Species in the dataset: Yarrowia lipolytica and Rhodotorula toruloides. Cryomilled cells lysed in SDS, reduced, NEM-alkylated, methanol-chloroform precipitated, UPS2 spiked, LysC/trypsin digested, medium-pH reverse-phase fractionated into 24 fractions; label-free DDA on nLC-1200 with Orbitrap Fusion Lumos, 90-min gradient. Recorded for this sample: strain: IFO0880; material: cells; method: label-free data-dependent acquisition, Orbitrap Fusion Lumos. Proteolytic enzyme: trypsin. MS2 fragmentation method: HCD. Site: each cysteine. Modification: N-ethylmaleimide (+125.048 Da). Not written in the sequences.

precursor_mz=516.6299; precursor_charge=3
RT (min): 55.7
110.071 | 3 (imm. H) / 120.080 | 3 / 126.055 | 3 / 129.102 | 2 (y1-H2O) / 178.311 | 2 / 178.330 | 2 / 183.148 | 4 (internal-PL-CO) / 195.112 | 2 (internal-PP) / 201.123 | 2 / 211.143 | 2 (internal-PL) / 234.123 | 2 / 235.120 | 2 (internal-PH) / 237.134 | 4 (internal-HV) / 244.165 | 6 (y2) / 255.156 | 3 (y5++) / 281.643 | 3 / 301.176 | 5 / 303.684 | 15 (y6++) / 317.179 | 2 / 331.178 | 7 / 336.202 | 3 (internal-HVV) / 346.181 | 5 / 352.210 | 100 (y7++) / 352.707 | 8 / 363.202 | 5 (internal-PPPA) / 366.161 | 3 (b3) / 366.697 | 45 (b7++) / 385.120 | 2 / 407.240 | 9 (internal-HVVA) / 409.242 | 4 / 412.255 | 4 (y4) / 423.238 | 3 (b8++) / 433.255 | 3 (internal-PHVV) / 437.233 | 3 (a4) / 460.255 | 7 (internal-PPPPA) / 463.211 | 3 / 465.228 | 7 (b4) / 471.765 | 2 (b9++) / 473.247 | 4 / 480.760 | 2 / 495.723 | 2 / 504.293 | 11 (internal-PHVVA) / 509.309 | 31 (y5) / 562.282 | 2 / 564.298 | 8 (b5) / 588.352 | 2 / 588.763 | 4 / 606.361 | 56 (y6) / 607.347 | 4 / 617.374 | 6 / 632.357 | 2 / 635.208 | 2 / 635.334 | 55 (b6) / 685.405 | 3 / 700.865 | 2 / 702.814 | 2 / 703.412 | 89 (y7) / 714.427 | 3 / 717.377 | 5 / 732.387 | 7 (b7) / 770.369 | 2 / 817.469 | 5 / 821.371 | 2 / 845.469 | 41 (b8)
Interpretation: MPHVVAPLPPPPAPK, 99%
Modifications: none; Monoisotopic mass: 1546.8694 Da; Bond coverage: 10 of 14; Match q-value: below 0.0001; Stretches of unproven order: M1-H3, P12-A13, P14-K15